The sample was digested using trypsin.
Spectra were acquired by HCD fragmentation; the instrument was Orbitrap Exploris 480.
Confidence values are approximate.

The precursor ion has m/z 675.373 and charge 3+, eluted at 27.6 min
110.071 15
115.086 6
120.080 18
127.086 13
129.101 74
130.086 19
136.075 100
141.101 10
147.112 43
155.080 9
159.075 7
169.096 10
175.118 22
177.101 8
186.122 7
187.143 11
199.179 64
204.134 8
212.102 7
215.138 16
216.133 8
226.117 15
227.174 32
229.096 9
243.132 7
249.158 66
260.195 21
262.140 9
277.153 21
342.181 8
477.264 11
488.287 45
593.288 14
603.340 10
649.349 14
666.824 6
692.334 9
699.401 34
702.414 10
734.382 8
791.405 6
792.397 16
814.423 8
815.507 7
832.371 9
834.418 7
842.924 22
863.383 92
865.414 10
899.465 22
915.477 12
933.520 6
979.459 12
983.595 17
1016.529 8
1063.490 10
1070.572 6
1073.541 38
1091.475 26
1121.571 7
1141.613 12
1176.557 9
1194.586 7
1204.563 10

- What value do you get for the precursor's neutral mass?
  Computed: 2023.097 Da. Method: (m/z − 1.00728) × 3.

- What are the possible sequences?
  LIITGNDGVAHETLISKDK
Probability: 0.99
Next best: none in contention

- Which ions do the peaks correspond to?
  110.071,Imm-H
129.101,y1-H2O+
130.086,y1-NH3+
147.112,y1+
199.179,a2+
227.174,b2+
262.140,y2+
477.264,y4+
649.349,y12++
792.397,y15++
842.924,y16++
899.465,y17++
933.520,y8+
1070.572,y9+
1141.613,y10+

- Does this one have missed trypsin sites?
  Missed sites: 1, after K17.